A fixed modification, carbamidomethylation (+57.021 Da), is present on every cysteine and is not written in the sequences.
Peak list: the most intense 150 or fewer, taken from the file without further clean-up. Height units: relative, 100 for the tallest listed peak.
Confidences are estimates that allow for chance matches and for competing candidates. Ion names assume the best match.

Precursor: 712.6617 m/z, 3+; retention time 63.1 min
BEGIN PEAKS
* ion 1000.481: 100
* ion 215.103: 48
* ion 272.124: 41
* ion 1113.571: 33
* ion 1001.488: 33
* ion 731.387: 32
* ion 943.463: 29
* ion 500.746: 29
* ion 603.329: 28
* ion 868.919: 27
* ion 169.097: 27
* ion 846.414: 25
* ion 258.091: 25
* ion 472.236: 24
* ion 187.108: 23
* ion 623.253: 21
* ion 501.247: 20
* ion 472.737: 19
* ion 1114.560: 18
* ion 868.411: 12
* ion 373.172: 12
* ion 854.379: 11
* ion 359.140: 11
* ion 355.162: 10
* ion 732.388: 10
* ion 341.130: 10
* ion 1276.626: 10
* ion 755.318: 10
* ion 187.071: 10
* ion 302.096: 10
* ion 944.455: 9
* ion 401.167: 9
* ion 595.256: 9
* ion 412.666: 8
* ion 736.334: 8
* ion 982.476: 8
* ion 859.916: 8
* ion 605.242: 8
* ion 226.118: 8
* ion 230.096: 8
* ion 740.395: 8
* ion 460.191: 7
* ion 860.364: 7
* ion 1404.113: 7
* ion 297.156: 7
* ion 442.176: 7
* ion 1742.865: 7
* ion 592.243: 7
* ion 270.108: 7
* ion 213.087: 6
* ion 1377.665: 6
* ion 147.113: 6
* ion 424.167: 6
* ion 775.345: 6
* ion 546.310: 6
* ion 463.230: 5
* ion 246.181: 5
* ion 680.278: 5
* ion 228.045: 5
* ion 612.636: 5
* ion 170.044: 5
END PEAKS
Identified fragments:
147.113	y1
246.181	y2
546.310	y4
603.329	y5
731.387	y7
846.414	y8
943.463	y9
472.236	y9++
1000.481	y10
500.746	y10++
1113.571	y11
1276.626	y12
1377.665	y13
868.411	y16++
215.103	b2
272.124	b3
401.167	b4
463.230	y9-H2O++
982.476	y10-H2O
187.108	a2
373.172	a4
187.071	GE internal
213.087	PD internal
230.096	PC-CO internal
258.091	PC internal
270.108	GPD internal
302.096	DGE internal
341.130	PCT-H2O internal
359.140	PCT internal
623.253	PCTTY internal
736.334	PCTTYI internal
472.737	y9++ iso1
501.247	y10++ iso1
732.388	y7 iso1
1001.488	y10 iso1
First choice: VDGEPCTTYIGPDGAGHYVK
Probability correct: 99%
Modified residues: only the fixed ones; Calculated mass: 2134.9630 Da; Error: +0.1 ppm; Bond coverage: 14 of 19; From protein: 6-phosphogluconate dehydrogenase, NADP(+)-dependent, decarboxylating (gndA, P80859); Measured neutral mass: 2134.963 Da

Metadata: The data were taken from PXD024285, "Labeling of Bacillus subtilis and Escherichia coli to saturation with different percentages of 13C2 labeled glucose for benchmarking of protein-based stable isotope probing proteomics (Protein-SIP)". The study covers Escherichia coli and Bacillus subtilis subsp. subtilis 6051-HGW. Benchmark for protein-based stable isotope probing: Escherichia coli and Bacillus subtilis pure cultures were grown to saturation labeling with glucose in which 0 to 10% was replaced by single-carbon labeled 13C2 glucose (eight levels, triplicate cultures). Proteomes were measured to test algorithms estimating 13C content of peptides. The sample: strain: ATCC 6051; material: cells; medium: Bacillus minimal medium with glucose; treatment: glucose-2-13C labeling; dose: 0% 13C2 glucose (natural abundance). The proteins had been digested by trypsin. How were the spectra acquired? On Q Exactive Plus, using HCD.